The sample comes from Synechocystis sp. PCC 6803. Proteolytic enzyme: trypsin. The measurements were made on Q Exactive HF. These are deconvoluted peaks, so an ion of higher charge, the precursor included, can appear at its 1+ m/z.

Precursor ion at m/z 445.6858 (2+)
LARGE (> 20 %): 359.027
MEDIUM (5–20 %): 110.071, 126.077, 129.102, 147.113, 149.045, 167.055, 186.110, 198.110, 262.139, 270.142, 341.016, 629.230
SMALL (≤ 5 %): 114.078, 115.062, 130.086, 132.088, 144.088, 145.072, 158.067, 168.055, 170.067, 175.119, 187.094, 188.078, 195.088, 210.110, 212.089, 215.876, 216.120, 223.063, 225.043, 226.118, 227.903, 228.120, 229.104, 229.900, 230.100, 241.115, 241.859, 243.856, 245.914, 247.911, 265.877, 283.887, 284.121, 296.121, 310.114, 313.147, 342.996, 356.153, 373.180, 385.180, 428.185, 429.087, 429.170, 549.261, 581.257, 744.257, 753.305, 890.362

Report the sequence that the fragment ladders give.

Neutral precursor mass: 889.357 Da, from m/z 445.6858 at charge 2+.

In the y series, reading runs from the C-terminus and begins at water plus a proton (19.018):
y1 147.113: +128.095 = K
y2 262.139: +115.026 = D
y? 581.257: +319.118 = a gap that this step does not resolve
y? 753.305: +172.048 = perhaps D + G (order unknown)
From the last y ion up to MH+: 137.06 = H

The b-ion series, read from the N-terminus, with a start of 1.007 (one proton):
b2 195.088: +194.081 = perhaps G + H (order unknown)
b3 310.114: +115.026 = D
b? 629.230: +319.116 = a gap that this step does not resolve
b? 744.257: +115.027 = D
Gap between the last b ion and the whole peptide (MH+, less water): 128.10 = K

The complement of y 753.305 lies 57.02 from b 195.088: G

Combined: HGD[319.116]DK. These steps give only the mass of each gap.

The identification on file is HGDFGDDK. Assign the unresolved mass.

Gap 319.116 -> FGD (319.117)
Total: 889.357 Da calculated, 889.357 Da from the precursor.

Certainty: 0.98
Fragment annotation:
m/z 110.07: immonium H
m/z 129.10: y1-H2O
m/z 130.09: y1-NH3
m/z 147.11: y1
m/z 195.09: b2
m/z 262.14: y2
m/z 310.11: b3
m/z 581.26: y5
m/z 629.23: b6
m/z 744.26: b7
m/z 753.31: y7
m/z 890.36: p